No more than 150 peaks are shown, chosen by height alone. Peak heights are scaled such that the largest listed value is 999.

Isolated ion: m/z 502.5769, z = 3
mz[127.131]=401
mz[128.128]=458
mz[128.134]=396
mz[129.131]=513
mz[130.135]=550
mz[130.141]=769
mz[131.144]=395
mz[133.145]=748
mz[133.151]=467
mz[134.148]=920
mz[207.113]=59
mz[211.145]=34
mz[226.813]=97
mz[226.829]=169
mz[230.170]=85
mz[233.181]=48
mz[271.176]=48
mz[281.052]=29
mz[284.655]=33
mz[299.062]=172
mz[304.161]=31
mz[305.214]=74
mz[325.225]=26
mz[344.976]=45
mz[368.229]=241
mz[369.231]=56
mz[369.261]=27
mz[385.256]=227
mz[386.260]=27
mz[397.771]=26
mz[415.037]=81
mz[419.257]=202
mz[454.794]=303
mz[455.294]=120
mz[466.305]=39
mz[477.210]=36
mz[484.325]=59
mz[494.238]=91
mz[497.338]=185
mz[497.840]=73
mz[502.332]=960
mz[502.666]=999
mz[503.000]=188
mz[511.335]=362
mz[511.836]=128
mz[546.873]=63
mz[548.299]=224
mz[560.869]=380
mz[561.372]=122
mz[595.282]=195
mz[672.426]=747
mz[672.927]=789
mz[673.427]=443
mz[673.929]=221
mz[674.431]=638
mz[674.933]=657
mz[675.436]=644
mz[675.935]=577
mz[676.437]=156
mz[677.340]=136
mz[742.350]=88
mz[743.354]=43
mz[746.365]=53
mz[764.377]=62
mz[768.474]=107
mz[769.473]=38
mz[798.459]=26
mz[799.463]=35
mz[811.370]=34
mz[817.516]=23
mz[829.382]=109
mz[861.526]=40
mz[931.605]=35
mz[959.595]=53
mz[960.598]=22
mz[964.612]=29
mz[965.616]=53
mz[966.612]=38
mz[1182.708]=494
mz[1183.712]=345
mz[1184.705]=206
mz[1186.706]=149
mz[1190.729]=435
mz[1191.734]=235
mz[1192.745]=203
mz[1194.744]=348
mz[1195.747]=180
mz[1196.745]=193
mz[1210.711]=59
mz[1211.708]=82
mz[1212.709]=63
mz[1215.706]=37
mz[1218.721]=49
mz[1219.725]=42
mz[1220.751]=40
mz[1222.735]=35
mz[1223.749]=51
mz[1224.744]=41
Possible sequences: {"[TMTpro]-NEESFTW[Trp->Kynurenin]ER": 0.40, "none of these": 0.60}
Observed mass: 1504.709 Da
Assignments: reporter ion at 127.13, reporter ion at 128.13, reporter ion at 128.13, reporter ion at 129.13, reporter ion at 130.14, reporter ion at 130.14, reporter ion at 131.14, reporter ion at 133.15, reporter ion at 133.15, reporter ion at 134.15, y2 at 304.16, cleaved tag at 305.21, b1 at 419.26, y3-NH3 at 477.21, y3 at 494.24, b2 at 548.30, y4 at 595.28, b3 at 677.34, y5 at 742.35, y5 iso1 at 743.35, b4-H2O at 746.37, b4 at 764.38, y6-H2O at 811.37, y6 at 829.38

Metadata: Digestion protease: trypsin. Spectrometer: Orbitrap Fusion Lumos.